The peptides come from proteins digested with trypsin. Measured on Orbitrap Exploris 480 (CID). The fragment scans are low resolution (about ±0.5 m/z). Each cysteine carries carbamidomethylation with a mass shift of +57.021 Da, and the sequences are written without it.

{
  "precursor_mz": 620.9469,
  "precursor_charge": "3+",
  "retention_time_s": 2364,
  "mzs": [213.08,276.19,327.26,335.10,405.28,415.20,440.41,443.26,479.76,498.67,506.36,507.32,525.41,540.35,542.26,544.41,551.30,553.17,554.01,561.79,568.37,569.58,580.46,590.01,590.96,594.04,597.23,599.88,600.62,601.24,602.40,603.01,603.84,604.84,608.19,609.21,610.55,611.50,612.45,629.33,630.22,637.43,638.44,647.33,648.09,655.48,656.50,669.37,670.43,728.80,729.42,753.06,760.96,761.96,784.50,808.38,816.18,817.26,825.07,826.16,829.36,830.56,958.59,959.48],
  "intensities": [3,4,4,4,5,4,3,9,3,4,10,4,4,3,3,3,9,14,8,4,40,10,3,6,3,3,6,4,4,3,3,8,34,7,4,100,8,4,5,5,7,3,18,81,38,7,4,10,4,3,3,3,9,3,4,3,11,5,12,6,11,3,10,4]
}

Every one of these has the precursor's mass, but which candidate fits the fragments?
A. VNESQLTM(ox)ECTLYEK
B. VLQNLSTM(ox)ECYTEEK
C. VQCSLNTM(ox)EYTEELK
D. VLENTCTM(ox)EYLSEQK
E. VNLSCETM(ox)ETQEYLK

(B)
How many b and y ions match? 2 for A, 17 for B, 3 for C, 3 for D and 2 for E.

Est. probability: 99%
Peak assignments: y2 = 276.19, y3 = 405.28, b8-H2O++ = 443.26, y7++ = 479.76, y4 = 506.36, y4 M+1 = 507.32, b5-NH3 = 551.30, y8++ = 553.17, b5 = 568.37, y9++ = 603.84, b6-H2O = 637.43, b6-NH3 or y10-H2O++ = 638.44, y10++ = 647.33, b6 = 655.48, b6 M+1 = 656.50, y5 = 669.37, y5 M+1 = 670.43, y12++ = 760.96, y13++ = 825.07, y6 = 829.36, y7 = 958.59, y7 M+1 = 959.48